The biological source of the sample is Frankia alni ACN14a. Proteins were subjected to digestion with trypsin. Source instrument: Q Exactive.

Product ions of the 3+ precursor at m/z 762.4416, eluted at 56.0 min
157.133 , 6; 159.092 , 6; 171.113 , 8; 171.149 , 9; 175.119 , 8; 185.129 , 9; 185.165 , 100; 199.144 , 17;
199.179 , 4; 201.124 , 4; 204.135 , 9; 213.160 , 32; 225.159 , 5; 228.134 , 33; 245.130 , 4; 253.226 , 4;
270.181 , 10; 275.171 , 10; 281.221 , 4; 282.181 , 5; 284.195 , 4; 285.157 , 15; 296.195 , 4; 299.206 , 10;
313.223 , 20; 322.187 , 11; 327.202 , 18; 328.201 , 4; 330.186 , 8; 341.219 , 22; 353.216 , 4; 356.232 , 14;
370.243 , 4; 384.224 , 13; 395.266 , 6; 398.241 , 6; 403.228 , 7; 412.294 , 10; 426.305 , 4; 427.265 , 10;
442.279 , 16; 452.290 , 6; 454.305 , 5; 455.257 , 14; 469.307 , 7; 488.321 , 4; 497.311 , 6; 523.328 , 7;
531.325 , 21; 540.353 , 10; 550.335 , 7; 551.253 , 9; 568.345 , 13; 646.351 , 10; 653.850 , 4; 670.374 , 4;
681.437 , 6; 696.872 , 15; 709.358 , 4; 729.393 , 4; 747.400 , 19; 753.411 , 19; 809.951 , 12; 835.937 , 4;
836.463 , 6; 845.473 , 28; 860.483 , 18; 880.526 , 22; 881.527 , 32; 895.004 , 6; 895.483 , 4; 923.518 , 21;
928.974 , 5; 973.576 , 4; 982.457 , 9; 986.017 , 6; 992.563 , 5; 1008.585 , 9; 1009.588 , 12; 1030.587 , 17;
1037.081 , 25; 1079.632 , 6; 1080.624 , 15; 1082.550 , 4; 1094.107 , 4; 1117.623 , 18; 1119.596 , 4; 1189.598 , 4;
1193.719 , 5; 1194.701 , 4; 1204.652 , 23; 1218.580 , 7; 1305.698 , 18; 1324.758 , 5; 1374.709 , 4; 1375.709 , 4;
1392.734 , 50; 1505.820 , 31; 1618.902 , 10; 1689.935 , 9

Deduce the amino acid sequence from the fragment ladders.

A precursor at m/z 762.4416 with charge 3+ means a neutral mass of 2284.303 Da.

y ions, from the C-terminus, starting at water plus a proton (19.018):
y2 204.135: +185.117 = a gap that fits G + K (order open)
y3 275.171: +71.036 = A
y4 403.228: +128.057 = Q
y5 531.325: +128.097 = K
y6 646.351: +115.026 = D
y7 747.400: +101.049 = T
y8 860.483: +113.083 = L/I
y9 973.576: +113.093 = L/I
y10 1030.587: +57.011 = G
y11 1117.623: +87.036 = S
y12 1204.652: +87.029 = S
y13 1305.698: +101.046 = T
y14 1392.734: +87.036 = S
y15 1505.820: +113.086 = L/I
y16 1618.902: +113.082 = L/I
y17 1689.935: +71.033 = A
From the last y ion to the whole peptide (MH+): 595.38 = residues not identified by this step

Series: b; read from: N-terminus; start: a proton (1.007):
b2 213.160: +212.153 = a gap that fits L/I + V (order open)
b3 270.181: +57.021 = G
b4 327.202: +57.021 = G
b6 497.311: +170.109 = a gap that fits A + V, or G + L/I (order open)

From b 497.311, y 1689.935 and the neutral mass: 99.07 = V

These singly charged ions give only part of the sequence: <212.153>GG<170.109>VALLSTSSGLLTDKQA<185.117>. Each L may be isoleucine.

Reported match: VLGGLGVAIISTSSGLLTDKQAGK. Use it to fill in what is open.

VL accounts for the 212.153 gap (calc. 212.152).
LG accounts for the 170.109 gap (calc. 170.106).
GK accounts for the 185.117 gap (calc. 185.116).
Its calculated mass is 2284.300 Da, and the precursor gives 2284.303.

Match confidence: 99%
Fragment annotation: int AI-CO (157.133), int LG (171.113), int AI (185.129), a2 (185.165), int IS (201.124), y2 (204.135), b2 (213.160), int LGG (228.134), b3 (270.181), y3 (275.171), int VAI (284.195), int GGLG (285.157), a4 (299.206), b4 (327.202), int LGGL (341.219), y4 (403.228), b6 (497.311), y5 (531.325), y6 (646.351), y14^2 (696.872), y7-H2O (729.393), y7 (747.400), y15^2 (753.411), y16^2 (809.951), y17-H2O^2 (836.463), y17^2 (845.473), y8 (860.483), y18^2 (895.004), y19^2 (923.518), y9 (973.576), y10 (1030.587), y22^2 (1037.081), y11 (1117.623), y12 (1204.652), y13 (1305.698), y14-H2O (1374.709), y14-NH3 (1375.709), y14 (1392.734), y15 (1505.820), y16 (1618.902), y17 (1689.935)
Likely co-fragmented peptide: VVMLAQPLLDGPIR (2+, m/z 761.44): y1 (175.119), b2 (199.144), b3 (330.186), y4 (442.279), y8 (880.526), y9 (1008.585)